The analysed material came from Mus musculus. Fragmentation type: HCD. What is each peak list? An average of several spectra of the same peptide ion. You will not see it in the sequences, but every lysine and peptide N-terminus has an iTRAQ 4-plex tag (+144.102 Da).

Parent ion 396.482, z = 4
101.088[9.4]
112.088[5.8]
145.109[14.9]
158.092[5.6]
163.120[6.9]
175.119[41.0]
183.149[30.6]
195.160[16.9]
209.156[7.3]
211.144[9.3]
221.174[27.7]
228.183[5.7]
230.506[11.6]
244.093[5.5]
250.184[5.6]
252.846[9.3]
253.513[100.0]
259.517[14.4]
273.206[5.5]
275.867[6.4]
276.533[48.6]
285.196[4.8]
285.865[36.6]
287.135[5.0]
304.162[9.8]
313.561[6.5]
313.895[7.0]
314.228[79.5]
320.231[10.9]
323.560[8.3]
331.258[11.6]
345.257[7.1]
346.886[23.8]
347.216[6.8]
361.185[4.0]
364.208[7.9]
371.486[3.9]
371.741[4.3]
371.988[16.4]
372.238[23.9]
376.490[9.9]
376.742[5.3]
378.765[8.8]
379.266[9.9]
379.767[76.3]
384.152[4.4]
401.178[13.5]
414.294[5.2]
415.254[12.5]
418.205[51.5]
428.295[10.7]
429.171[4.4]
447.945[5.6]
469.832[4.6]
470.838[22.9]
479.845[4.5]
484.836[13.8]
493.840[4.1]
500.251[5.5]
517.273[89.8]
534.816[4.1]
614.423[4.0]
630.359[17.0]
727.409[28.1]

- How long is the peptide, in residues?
  Residues: 9.

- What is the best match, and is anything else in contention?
  KKS[Phospho]PIVNER
Confidence: 99%
Other candidates: -

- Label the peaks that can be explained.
  y1: 175.12
y2: 304.16
y3: 418.21
y4: 517.27
y5: 630.36
y6: 727.41
y6++: 364.21
b1++: 209.16
b2++: 345.26
b2+++: 230.51
y1-NH3: 158.09
y2-NH3: 287.14
y3-NH3: 401.18
y4-NH3: 500.25
y8-H3PO4++: 534.82
b3-H3PO4++: 379.77
b4-H3PO4++: 428.30
b5-H3PO4++: 484.84
precursor-H3PO4++++: 371.99
imm. R-NH3: 112.09
whole tag: 145.11
precursor-H3PO4++++ iso1: 372.24

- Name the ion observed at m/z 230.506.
  mz=230.506; ion=b2+++; description=the first 2 residues (KK), charge 3+

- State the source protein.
  Serine/threonine-protein kinase PRP4 homolog (Prp4k, Q61136), residues 276 to 284.